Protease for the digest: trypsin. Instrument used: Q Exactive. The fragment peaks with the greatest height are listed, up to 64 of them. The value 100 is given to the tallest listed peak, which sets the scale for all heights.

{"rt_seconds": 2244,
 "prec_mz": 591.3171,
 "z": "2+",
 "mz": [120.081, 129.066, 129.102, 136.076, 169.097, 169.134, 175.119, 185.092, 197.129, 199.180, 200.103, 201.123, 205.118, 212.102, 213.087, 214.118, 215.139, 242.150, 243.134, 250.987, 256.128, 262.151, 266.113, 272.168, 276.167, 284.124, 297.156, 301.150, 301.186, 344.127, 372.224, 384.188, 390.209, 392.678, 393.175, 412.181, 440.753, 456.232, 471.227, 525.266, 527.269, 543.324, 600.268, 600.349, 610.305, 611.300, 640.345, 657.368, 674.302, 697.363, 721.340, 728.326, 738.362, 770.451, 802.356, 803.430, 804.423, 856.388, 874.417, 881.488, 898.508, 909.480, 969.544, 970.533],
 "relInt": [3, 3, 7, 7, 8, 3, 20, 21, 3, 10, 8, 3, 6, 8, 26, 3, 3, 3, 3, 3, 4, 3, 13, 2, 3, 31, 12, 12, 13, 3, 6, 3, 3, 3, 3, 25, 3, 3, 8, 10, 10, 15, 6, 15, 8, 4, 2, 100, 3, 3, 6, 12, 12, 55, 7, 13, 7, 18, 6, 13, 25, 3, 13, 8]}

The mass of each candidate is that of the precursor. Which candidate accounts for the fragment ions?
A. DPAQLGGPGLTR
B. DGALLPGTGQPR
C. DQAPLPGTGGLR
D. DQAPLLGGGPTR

It's A: DPAQLGGPGLTR.

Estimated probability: 99%
Fragment ions:
| m/z | ion |
|---|---|
| 175.119 | y1 |
| 276.167 | y2 |
| 543.324 | y5 |
| 600.349 | y6 |
| 657.368 | y7 |
| 770.451 | y8 |
| 898.508 | y9 |
| 969.544 | y10 |
| 213.087 | b2 |
| 284.124 | b3 |
| 412.181 | b4 |
| 525.266 | b5 |
| 372.224 | y3-NH3 |
| 640.345 | y7-NH3 |
| 881.488 | y9-NH3 |
| 440.753 | y9-H2O++ |
| 266.113 | b3-H2O |
| 185.092 | a2 |
| 256.128 | a3 |
| 384.188 | a4 |
| 169.097 | int PA |
| 197.129 | int LT-H2O |
| 200.103 | int AQ |
| 212.102 | int GGP |
| 215.139 | int LT |
| 242.150 | int QL |
| 297.156 | int PAQ |
| 970.533 | y10 isotope |